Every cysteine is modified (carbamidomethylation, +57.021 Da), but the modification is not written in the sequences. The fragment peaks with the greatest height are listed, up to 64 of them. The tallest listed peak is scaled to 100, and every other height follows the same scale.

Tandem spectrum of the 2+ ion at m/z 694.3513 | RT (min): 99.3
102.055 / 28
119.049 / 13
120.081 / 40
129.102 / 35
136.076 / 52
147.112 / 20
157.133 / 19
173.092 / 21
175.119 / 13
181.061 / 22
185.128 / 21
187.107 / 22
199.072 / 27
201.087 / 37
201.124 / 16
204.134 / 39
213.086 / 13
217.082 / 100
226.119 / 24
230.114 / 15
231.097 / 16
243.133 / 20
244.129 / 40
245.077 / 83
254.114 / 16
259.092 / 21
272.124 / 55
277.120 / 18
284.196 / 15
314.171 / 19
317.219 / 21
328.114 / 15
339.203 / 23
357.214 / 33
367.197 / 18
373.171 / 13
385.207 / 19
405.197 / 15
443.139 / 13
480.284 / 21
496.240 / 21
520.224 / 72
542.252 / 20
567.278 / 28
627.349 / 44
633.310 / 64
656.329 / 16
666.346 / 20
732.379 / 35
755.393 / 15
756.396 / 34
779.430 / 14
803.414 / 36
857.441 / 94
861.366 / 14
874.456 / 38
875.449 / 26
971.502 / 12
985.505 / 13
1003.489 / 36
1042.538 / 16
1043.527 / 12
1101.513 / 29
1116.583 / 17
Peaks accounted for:
| m/z | ion |
|---|---|
| 405.197 | y(3) +KEE |
| 520.224 | y(4) +N[Deamidated] |
| 633.310 | y(5) +L |
| 732.379 | y(6) +V |
| 803.414 | y(7) +A |
| 874.456 | y(8) +A |
| 1003.489 | y(9) +E |
| 1116.583 | y(10) +L |
| 201.087 | b(2) +EA |
| 272.124 | b(3) +A |
| 385.207 | b(4) +L |
| 656.329 | b(7) +EAA |
| 755.393 | b(8) +V |
| 259.092 | y(2)-H2O |
| 254.114 | b(3)-H2O |
| 367.197 | b(4)-H2O |
| 496.240 | b(5)-H2O |
| 567.278 | b(6)-H2O |
| 102.055 | a(1) |
| 173.092 | a(2) |
| 244.129 | a(3) |
| 357.214 | a(4) |
| 157.133 | int AL-CO |
| 185.128 | int AL |
| 243.133 | int LE |
| 284.196 | int AVL |
| 314.171 | int ALE |
| 373.171 | int N[Deamidated]KE |
Likeliest peptide: EAALEAAVLN[Deamidated]KEE, 99%
Mods: deamidation on N10
Elemental formula: C59H98N14O24
Cleavages seen: 9 of 12
From protein: Constitutive coactivator of PPAR-gamma-like protein 1 (FAM120A, Q9NZB2)
Organism: Homo sapiens
Neutral mass: 1386.688 Da
Stretches of unproven order: E1-A2, K11-E13

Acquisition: This sample is of Homo sapiens origin. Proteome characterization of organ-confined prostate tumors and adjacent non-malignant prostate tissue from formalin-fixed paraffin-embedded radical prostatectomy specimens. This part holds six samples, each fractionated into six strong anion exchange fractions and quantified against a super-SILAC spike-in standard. Experimental condition: material: prostate tissue, FFPE radical prostatectomy; extract: whole cell protein extract, FASP digest; method: super-SILAC spike-in, SAX fractionation, Q Exactive. These are HCD spectra.